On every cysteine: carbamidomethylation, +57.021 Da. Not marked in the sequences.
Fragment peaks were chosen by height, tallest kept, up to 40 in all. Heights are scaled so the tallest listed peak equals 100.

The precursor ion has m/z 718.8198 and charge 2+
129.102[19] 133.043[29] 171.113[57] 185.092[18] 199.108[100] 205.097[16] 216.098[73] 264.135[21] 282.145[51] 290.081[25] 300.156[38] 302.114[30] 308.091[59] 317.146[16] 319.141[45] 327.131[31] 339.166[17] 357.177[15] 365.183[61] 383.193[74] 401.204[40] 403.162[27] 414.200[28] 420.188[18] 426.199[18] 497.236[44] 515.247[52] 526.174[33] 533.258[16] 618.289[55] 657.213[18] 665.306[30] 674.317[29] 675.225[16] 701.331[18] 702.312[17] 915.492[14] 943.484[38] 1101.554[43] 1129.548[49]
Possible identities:
- TNVERTLEGECE - likely, 80%
Explained peaks: C(cam) immonium 133.043; b(2) 216.098; y(2)-H2O 290.081; y(2) 308.091; b(4)-H2O 426.199; a(8) 915.492; b(8) 943.484; a(10) 1101.554; b(10) 1129.548

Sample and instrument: The sample originates from Caenorhabditis elegans. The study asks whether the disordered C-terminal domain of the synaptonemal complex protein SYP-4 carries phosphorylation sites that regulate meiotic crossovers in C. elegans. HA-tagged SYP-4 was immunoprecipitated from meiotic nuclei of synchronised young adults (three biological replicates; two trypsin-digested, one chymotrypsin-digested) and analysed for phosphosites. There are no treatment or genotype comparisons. The sample: strain: syp-4::ha(ie29); gfp::cosa-1(meIs8); genotype: HA-tagged SYP-4, GFP-tagged COSA-1; material: meiotic nuclei from germline; time: young adult (48 hours after L1); medium: peptone-enriched nematode growth medium with E. coli OP50; treatment: bait: anti-HA antibody (SYP-4::HA); extract: anti-HA immunoprecipitation, in-gel digestion. Peptides were produced with chymotrypsin as the protease.